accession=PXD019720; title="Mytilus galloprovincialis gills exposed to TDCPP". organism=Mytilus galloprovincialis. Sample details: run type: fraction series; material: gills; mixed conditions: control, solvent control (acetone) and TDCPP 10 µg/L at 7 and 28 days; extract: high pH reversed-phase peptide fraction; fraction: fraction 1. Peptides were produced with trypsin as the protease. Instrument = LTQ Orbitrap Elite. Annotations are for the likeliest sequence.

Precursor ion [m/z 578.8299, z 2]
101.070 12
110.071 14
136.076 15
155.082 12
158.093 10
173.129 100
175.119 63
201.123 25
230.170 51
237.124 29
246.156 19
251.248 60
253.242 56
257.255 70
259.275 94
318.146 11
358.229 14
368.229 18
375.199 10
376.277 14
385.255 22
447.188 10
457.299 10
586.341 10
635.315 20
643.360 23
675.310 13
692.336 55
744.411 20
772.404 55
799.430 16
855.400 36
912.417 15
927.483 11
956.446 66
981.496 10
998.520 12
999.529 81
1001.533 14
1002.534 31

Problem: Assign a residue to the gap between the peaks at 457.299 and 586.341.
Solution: The match is glutamate (E): gap 129.042, residue mass 129.043.

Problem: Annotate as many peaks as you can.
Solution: y1 +R 175.119, y3 +PL 385.255, y7 799.430, b1 +[+229.1629]-Q 358.229, b2 +V 457.299, b3 +E 586.341, b4 +G 643.360, b5 +E 772.404, y1-17 158.093, y3-17 368.229, a5 744.411, imm(Q) 101.070, whole tag 230.170

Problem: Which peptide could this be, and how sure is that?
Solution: [+229.1629]-QVEGEPLR - almost certain, 98%

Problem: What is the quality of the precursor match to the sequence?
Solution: Error in ppm: +0.1 (calculated m/z 578.8298).

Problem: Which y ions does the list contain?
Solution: y1, y3 and y7.

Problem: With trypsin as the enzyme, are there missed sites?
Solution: Count: 0.